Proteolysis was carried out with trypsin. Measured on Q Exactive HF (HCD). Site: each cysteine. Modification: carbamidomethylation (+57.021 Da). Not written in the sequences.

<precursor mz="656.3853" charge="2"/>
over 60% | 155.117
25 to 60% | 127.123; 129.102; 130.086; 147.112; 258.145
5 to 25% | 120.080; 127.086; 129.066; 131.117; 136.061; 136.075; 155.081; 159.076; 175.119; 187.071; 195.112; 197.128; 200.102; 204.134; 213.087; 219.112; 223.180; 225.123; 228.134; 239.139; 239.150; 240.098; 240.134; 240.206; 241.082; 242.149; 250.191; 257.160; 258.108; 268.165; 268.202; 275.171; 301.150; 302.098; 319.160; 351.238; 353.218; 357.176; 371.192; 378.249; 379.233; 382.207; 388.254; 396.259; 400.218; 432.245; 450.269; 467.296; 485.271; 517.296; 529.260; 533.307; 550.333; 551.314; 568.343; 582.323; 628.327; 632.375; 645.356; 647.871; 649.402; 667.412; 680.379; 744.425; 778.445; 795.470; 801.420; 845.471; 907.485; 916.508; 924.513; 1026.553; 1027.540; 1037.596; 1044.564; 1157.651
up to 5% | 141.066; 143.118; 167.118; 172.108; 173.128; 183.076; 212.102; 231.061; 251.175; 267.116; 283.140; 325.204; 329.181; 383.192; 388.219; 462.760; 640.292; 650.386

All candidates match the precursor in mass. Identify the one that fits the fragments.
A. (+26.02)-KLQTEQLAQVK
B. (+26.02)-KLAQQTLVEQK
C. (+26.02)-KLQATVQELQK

C

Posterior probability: 90%
Assignments: a1 at 127.12, y1-H2O at 129.10, y1-NH3 at 130.09, y1 at 147.11, b1 at 155.12, QA-CO internal at 172.11, QA internal at 200.10, VQ internal at 228.13, QE-H2O internal at 240.10, a2 at 240.21, LQ internal at 242.15, b2-H2O at 250.19, b2-NH3 at 251.18, y2-H2O at 257.16, QE internal at 258.11, y2-NH3 at 258.15, b2 at 268.20, y2 at 275.17, QAT-H2O internal at 283.14, QAT internal at 301.15, b6-H2O(2+) at 325.20, TVQ internal at 329.18, VQE internal at 357.18, QEL internal at 371.19, b3-H2O at 378.25, b3-NH3 at 379.23, y3 at 388.25, b3 at 396.26, QATV internal at 400.22, b4-NH3 at 450.27, b8(2+) at 462.76, b4 at 467.30, y4 at 517.30, b5-H2O at 550.33, b5-NH3 at 551.31, b5 at 568.34, y5-NH3 at 628.33, y5 at 645.36, parent-NH3(2+) at 647.87, b6-H2O at 649.40, b6-NH3 at 650.39, b6 at 667.41, y6 at 744.43, b7-NH3 at 778.45, b7 at 795.47, y7 at 845.47, b8-NH3 at 907.49, y8 at 916.51, b8 at 924.51, y9-H2O at 1026.55, y9-NH3 at 1027.54, b9 at 1037.60, y9 at 1044.56, y10 at 1157.65